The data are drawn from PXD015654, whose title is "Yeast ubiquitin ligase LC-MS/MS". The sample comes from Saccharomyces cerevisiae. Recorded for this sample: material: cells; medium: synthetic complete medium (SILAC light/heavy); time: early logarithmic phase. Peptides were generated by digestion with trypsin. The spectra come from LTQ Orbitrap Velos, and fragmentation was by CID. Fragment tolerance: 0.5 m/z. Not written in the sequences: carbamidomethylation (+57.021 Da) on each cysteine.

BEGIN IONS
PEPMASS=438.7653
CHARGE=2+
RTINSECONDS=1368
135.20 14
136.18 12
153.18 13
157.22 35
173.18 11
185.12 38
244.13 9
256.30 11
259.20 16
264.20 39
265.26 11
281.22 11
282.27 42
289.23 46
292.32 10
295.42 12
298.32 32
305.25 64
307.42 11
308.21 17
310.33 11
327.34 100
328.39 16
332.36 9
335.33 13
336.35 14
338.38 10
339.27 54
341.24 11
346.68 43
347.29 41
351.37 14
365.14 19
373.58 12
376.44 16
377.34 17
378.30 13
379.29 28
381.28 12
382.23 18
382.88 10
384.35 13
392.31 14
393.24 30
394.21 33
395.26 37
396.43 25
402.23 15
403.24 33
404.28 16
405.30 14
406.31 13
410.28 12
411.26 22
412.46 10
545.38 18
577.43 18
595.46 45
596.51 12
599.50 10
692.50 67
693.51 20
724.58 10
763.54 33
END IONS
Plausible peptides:
#1 LAFK[+6.0201]EEK[+6.0201] 99%
PTMs: a heavy SILAC label on K4 and a heavy SILAC label on K7
Formula: C28[13C]12H65N9O12
Monoisotopic mass: 875.5155 Da
Mass error: +0.6 ppm
Intensity explained: 29%
Bonds covered: 6 of 6
Taxon: Saccharomyces cerevisiae
Neutral mass: 875.516 Da
Order not fixed by the main ion series: none
Fragment matches:
135.20	y1-H2O+
153.18	y1+
157.22	a2+
185.12	b2+
282.27	y2+
298.32	b5++
332.36	b3+
411.26	y3+
545.38	y4+
577.43	b5-H2O+
595.46	b5+
596.51	b5+ isotope
692.50	y5+
693.51	y5+ isotope
763.54	y6+